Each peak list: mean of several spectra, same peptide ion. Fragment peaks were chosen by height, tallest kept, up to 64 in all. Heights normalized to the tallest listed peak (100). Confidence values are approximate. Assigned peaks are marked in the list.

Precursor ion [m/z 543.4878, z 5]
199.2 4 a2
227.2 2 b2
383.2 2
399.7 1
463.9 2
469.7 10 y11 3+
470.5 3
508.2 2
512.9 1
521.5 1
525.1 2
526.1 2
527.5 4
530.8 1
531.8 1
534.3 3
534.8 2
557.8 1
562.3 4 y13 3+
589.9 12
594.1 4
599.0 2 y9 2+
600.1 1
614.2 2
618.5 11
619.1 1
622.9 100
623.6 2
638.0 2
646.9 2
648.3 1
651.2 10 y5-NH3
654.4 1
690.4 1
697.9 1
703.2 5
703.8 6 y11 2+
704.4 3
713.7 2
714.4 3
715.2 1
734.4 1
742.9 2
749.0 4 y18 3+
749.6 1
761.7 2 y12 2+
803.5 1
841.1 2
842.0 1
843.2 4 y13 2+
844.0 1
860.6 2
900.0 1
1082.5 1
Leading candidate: LIDQHPVILYDPIHEYVNHELR
Estimated confidence: fairly high, 90%
Formula: C125H189N33O35; Calculated mass: 2712.4024 Da; Bonds covered: 6 of 21; Protein's organism: Schizosaccharomyces pombe; Residues whose order the peaks leave open: D3-Q4, H5-L9, P12-I13, H14-R22

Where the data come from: The biological source of the sample is Schizosaccharomyces pombe. Dissociation method: CID. Fragments were measured at unit resolution, so match them within 0.5 m/z.